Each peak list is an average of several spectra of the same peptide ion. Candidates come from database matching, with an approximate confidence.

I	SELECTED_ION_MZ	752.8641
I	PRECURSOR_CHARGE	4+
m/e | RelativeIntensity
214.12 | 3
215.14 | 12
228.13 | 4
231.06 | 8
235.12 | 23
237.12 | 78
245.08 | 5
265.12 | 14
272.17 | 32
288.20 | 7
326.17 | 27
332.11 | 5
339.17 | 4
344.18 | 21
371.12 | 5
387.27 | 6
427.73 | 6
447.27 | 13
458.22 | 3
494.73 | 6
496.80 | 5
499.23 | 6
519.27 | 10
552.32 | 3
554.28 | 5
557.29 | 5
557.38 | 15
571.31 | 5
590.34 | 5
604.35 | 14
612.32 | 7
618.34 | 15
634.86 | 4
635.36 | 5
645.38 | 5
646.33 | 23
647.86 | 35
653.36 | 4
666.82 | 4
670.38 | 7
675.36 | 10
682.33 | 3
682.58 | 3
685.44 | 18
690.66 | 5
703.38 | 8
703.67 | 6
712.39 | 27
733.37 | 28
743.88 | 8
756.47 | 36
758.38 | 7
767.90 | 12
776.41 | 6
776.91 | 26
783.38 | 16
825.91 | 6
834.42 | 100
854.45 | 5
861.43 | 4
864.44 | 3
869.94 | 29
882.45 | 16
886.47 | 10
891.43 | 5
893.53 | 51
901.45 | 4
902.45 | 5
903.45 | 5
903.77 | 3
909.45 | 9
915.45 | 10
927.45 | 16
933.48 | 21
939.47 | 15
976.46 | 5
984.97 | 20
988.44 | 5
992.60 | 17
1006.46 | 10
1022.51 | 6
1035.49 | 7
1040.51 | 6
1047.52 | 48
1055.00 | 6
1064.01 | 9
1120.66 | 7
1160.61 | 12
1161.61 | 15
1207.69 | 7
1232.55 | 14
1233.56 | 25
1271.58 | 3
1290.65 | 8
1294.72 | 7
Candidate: TYPHIGNVGTN[Deamidated]DADEESSQVHAQGLVIR
Posterior probability: 0.99
Formula: C127H198N38O47 | Calculated mass: 3007.4272 Da | Bonds covered: 22 of 27 | From protein: Carbamoyl phosphate synthase small chain (carA, P0A6F1) | Position in protein: 56-83 | Species: Escherichia coli | Stretches of unproven order: T1-Y2, P3-H4, G6-N7, G24-L25, I27-R28
Ion assignments:
288.20	y2 +IR
387.27	y3 +V
557.38	y5 +GL
685.44	y6 +Q
756.47	y7 +A
893.53	y8 +H
447.27	y8++
992.60	y9 +V
496.80	y9++
1120.66	y10 +Q
1207.69	y11 +S
604.35	y11++
1294.72	y12 +S
647.86	y12++
712.39	y13++ +E
776.91	y14++ +E
834.42	y15++ +D
869.94	y16++ +A
927.45	y17++ +D
984.97	y18++ +N[Deamidated]
1035.49	y19++ +T
690.66	y19+++
1064.01	y20++ +G
915.45	y26+++
265.12	b2 +TY
499.23	b4 +PH
612.32	b5 +I
783.38	b7 +GN
882.45	b8 +V
939.47	b9 +G
1040.51	b10 +T
552.32	y10-NH3++
703.38	y13-H2O++
767.90	y14-H2O++
825.91	y15-NH3++
861.43	y16-NH3++
976.46	y18-NH3++
1055.00	y20-H2O++
864.44	b8-H2O
1022.51	b10-H2O
237.12	a2
854.45	a8
214.12	int. NV
228.13	int. QV
231.06	int. N[Deamidated]D
235.12	int. PH
245.08	int. DE
332.11	int. TN[Deamidated]D
519.27	int. PHIGN
618.34	int. PHIGNV

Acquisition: The sample analysed here came from Escherichia coli. Frag. method: HCD.